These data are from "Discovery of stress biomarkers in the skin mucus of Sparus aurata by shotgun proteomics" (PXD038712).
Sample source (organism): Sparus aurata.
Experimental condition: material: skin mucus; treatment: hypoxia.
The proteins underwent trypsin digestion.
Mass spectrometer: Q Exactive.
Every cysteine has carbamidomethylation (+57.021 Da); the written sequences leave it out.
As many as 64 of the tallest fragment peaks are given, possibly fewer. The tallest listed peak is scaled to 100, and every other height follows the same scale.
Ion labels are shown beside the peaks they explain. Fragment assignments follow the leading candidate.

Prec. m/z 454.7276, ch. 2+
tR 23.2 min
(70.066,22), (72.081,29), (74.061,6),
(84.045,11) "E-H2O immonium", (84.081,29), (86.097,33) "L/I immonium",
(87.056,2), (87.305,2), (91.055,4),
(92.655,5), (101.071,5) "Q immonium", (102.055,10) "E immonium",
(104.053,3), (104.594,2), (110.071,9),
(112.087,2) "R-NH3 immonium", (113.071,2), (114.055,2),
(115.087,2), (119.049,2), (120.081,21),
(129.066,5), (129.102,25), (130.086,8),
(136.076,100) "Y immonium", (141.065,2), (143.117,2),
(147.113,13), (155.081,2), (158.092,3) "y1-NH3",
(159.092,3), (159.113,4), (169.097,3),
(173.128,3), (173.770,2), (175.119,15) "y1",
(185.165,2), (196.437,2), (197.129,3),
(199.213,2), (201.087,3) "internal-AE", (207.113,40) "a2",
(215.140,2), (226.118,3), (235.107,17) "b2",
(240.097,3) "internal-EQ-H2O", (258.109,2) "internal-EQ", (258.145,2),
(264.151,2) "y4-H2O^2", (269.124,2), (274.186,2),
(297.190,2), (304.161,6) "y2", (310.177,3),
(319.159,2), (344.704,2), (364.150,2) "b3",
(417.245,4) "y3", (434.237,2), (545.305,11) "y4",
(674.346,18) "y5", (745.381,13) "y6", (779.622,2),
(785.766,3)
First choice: YAEQLER, confident, 99%
Chemical formula: C39H61N11O14
Calculated monoisotopic mass: 907.4399 Da
Share of listed intensity explained: 55%
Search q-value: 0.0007
Protein: Interferon-induced protein 35 (IFI35, A0A671X926)
Residues: 74-80
Organism: Sparus aurata